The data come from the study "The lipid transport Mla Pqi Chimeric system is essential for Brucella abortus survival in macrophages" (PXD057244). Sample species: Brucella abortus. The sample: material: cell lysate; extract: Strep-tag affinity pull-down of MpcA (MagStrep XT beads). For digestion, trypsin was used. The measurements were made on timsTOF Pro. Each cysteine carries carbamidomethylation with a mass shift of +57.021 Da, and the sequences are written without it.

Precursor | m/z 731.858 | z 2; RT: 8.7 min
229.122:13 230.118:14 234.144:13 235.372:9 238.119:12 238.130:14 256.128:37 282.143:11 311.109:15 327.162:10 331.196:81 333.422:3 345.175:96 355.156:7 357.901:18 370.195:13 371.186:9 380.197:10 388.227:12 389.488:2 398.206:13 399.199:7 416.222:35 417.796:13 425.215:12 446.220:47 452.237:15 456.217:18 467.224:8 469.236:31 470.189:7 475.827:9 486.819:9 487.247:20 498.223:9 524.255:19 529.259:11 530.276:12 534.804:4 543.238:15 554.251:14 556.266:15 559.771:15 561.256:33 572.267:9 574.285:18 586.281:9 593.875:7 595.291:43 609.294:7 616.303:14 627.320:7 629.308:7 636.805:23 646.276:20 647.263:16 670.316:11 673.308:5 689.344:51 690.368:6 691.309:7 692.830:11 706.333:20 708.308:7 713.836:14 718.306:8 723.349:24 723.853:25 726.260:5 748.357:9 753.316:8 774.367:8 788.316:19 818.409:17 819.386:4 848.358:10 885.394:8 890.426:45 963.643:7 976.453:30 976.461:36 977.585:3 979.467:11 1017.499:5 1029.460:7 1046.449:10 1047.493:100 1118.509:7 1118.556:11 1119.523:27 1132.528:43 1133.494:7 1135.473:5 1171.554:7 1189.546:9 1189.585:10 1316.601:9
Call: ATTAAASAEKDDPSK 0.99
Modified residues: none | Formula: C59H99N17O26 | Explained intensity: 55% | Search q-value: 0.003 | Species: Brucella abortus | Precursor neutral mass: 1461.701 Da | Stretches of unproven order: A1-T3, A8-E9
Labelled peaks:
| m/z | ion |
|---|---|
| 1047.493 | y10 |
| 345.175 | b4 |
| 331.196 | y3 |
| 689.344 | y6 |
| 446.220 | y4 |
| 595.291 | y12(2+) |
| 1132.528 | b12 |
| 256.128 | b3-H2O |
| 976.461 | y9 |
| 416.222 | b5 |
| 561.256 | y5 |
| 469.236 | b6-H2O |
| 723.853 | precursor-NH3(2+) iso1 |
| 723.349 | precursor-NH3(2+) |
| 636.805 | y13-H2O(2+) |
| 487.247 | b6 |
| 524.255 | y10(2+) |
| 574.285 | b7 |
| 556.266 | b7-H2O |
| 559.771 | y11(2+) |
| 543.238 | y5-H2O |
| 234.144 | y2 |
| 398.206 | b5-H2O |
| 1189.585 | y12 |
| 327.162 | b4-H2O |
| 586.281 | y12-H2O(2+) |
| 1316.601 | b14 |
| 774.367 | b9 |
| 627.320 | b8-H2O |
| 1171.554 | y12-H2O |
| 1017.499 | b11 |